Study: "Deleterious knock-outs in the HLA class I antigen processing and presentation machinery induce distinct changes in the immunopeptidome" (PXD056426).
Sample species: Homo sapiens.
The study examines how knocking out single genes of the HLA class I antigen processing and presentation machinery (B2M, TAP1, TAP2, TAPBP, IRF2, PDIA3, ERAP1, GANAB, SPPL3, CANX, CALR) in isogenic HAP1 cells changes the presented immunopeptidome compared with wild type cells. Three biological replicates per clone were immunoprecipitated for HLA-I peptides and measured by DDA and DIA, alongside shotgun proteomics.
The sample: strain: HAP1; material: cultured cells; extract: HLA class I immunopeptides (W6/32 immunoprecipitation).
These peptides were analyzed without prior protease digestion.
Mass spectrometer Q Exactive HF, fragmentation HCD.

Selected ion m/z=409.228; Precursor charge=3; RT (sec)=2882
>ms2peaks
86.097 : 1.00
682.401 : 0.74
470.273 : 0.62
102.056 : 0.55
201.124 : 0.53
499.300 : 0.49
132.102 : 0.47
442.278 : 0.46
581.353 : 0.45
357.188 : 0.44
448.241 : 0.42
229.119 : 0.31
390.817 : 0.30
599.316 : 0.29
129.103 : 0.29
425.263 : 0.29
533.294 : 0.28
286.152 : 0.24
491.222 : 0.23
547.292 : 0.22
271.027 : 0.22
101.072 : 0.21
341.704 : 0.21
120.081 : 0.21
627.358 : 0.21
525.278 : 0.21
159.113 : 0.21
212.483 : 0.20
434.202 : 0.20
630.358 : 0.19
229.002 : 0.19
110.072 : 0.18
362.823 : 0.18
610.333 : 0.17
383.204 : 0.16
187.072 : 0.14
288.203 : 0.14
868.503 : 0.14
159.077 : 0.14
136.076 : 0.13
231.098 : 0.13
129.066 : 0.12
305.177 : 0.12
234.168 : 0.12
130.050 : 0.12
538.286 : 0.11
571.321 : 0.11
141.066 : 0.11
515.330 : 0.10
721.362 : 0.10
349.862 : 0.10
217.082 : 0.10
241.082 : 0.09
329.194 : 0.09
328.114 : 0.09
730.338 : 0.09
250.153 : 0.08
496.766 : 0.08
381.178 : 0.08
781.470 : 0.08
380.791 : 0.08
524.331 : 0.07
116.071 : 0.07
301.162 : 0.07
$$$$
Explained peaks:
L/I immonium 86.097
b4 470.273
E immonium 102.056
y5 499.300
y1 132.102
y4 442.278
b3 357.188
b5 599.316
b2 286.152
Q immonium 101.072
y6 627.358
y6-NH3 610.333
a5 571.321
a3 329.194
y5++ 250.153
Possible sequences: {"REALEQGPRGL": "high"}
Mods: none | Molecular formula: C51H88N18O17 | Calculated mass: 1224.6575 Da | Intensity explained: 37% | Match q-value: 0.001 | Source protein: GH3 domain-containing protein (GHDC, Q8N2G8) | Observed mass: 1224.662 Da | Residues whose order the peaks leave open: R1-E2, P8-G10